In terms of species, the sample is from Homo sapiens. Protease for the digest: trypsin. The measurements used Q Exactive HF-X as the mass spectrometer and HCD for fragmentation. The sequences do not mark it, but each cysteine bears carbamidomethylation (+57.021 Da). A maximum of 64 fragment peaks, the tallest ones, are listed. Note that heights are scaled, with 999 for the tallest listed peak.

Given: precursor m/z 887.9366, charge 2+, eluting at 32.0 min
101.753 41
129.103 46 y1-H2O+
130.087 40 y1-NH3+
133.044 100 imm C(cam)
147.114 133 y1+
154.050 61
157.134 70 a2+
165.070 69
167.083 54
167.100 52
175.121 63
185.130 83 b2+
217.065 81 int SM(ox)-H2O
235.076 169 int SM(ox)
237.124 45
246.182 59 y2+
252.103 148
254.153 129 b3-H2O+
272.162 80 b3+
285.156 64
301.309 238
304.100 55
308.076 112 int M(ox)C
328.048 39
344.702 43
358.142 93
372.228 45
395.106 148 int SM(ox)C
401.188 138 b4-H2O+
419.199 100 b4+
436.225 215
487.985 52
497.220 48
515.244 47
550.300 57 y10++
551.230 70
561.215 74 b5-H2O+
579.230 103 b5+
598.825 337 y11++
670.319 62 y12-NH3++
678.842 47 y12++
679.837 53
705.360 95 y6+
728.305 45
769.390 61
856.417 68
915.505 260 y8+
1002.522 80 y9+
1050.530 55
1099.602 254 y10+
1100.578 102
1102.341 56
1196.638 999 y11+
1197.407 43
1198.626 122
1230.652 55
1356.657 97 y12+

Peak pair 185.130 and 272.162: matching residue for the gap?
The spacing of 87.032 matches serine (S), whose residue mass is 87.032.

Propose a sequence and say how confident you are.
ALSM(ox)CPPSPLGCELVK 0.99

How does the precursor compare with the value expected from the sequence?
Calculated m/z 887.9305 implies an error of +6.9 ppm.